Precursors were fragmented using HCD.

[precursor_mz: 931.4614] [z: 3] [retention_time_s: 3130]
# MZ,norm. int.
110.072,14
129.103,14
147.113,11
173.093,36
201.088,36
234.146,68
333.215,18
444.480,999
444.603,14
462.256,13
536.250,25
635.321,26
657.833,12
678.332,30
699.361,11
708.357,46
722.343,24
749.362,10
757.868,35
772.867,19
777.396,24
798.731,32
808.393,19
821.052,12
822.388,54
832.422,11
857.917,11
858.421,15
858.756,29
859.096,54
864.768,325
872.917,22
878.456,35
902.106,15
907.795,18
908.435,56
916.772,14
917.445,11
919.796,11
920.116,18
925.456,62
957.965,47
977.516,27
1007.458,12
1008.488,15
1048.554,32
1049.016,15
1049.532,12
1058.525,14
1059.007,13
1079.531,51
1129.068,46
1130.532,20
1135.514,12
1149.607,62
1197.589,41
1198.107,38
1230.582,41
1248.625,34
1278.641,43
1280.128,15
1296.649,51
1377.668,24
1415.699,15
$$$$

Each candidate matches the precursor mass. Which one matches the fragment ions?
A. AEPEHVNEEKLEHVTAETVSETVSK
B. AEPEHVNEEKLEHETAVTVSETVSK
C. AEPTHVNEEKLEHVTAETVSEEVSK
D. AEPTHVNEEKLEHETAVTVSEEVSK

Answer: D
In terms of matched b and y ions, the counts are 7 for A, 7 for B, 28 for C and 33 for D.

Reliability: 99%
Peak annotations:
y1+: 147.113
y2+: 234.146
y3+: 333.215
y4+: 462.256
y6+: 678.332
y7+: 777.396
y8+: 878.456
y9+: 977.516
y10+: 1048.554
y11+: 1149.607
y12+: 1278.641
y13+: 1415.699
y13++: 708.357
y14++: 772.867
y19++: 1079.531
y20++: 1129.068
y21++: 1197.589
y22+++: 832.422
y23++: 1296.649
y23+++: 864.768
b2+: 201.088
b5+: 536.250
b6+: 635.321
b7+: 749.362
b9+: 1007.458
b11+: 1248.625
b12+: 1377.668
b13++: 757.868
b14++: 822.388
b15++: 872.917
b16++: 908.435
b17++: 957.965
b18++: 1008.488
b22++: 1230.582
b23++: 1280.128
y1-H2O+: 129.103
y13-H2O++: 699.361
b19-H2O++: 1049.016
a2+: 173.093
precursor-H2O+++: 925.456
immonium H: 110.072